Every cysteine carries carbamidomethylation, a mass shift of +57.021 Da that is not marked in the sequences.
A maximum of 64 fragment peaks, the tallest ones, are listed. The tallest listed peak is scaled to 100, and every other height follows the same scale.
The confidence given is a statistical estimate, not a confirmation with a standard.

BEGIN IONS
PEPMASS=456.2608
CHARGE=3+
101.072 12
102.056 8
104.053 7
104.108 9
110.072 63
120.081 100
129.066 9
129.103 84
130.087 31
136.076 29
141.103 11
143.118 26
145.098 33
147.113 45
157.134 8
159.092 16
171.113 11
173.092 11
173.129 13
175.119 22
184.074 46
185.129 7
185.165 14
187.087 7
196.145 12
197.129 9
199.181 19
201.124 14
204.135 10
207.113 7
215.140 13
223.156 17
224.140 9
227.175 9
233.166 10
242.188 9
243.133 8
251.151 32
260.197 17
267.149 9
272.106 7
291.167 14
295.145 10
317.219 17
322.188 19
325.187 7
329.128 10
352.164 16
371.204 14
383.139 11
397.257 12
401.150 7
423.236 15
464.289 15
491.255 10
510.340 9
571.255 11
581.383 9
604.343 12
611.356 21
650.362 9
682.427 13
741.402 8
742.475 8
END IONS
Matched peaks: Q immonium 101.072 | E immonium 102.056 | F immonium 120.081 | y1-18 129.103 | y1-17 130.087 | y1 147.113 | y2-18 242.188 | y2 260.197 | y3 317.219 | int. FFG 352.164 | y4 464.289 | y5 611.356
Candidates: {"SKLEQAVFFGIK": "fairly confident"}
PTMs: none
Chemical formula: C65H103N15O17
Calculated mass: 1365.7656 Da
Error: -3.7 ppm
Explained intensity: 34%
Bond coverage: 5 of 11
Source protein: Nuclear pore complex subunit Nup133 (NCU04007, Q7RZJ5)
Protein's organism: Neurospora crassa
Measured neutral mass: 1365.761 Da
Residues whose order the peaks leave open: S1-V7

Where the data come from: The biological material was derived from Neurospora crassa. Recorded for this sample: strain: FGSC 2489; genotype: wild type; medium: Vogel's salts, pre-grown on 2% sucrose; treatment: cellobiose; dose: 0.5%; time: 2 minute. The sample was digested using trypsin. The measurements were made on Q Exactive.